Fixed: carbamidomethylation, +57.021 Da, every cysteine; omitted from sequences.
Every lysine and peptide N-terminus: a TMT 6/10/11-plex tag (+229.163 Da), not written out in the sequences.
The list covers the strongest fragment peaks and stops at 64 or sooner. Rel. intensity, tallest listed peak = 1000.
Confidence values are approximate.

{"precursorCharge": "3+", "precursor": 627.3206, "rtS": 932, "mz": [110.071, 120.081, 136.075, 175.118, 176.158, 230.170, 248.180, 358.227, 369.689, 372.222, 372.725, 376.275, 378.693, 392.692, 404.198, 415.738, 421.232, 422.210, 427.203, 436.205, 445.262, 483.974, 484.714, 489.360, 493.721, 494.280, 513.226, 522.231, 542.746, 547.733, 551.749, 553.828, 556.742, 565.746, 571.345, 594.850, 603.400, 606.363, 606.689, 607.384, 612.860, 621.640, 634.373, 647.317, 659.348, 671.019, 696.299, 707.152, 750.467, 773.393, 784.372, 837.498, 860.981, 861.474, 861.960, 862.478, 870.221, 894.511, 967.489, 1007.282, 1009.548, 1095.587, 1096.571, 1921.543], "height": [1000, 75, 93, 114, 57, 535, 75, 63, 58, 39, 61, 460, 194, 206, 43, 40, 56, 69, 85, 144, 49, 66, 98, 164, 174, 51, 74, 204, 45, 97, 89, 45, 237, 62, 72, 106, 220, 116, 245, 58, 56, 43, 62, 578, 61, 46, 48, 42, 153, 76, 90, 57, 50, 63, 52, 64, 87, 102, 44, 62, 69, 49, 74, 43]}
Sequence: QSSDHSN(deam)GSFNLK
ID confidence: 0.99
Mods: deamidation on N7 | Calculated mass: 1878.9478 Da | Precursor mass error: -4.1 ppm | Matched intensity: 65% | Bond coverage: 11 of 12 | Source protein: Transcription initiation factor IIE subunit beta (GTF2E2, Q5ZIE1) | Protein positions: 52-64
Peak annotations: 110.071 is imm(H); 120.081 is imm(F); 230.170 is whole tag; 358.227 is b1; 376.275 is y1; 392.692 is b5(2+); 427.203 is b6-18(2+); 436.205 is b6(2+); 445.262 is b2; 484.714 is b7-18(2+); 489.360 is y2; 493.721 is b7(2+); 513.226 is b8-18(2+); 522.231 is b8(2+); 556.742 is b9-18(2+); 565.746 is b9(2+); 603.400 is y3; 621.640 is p-17(3+); 647.317 is b4; 696.299 is b11(2+); 750.467 is y4; 784.372 is b5; 837.498 is y5; 894.511 is y6; 1009.548 is y7; 1096.571 is y8

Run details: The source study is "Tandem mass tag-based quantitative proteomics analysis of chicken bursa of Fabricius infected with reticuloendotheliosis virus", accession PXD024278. Sample: Gallus gallus. Sample conditions: strain: specific-pathogen-free chicken; material: bursa of Fabricius; fraction: 8. Proteins were subjected to digestion with trypsin. Tandem mass spectra were obtained on Q Exactive Plus by means of HCD fragmentation.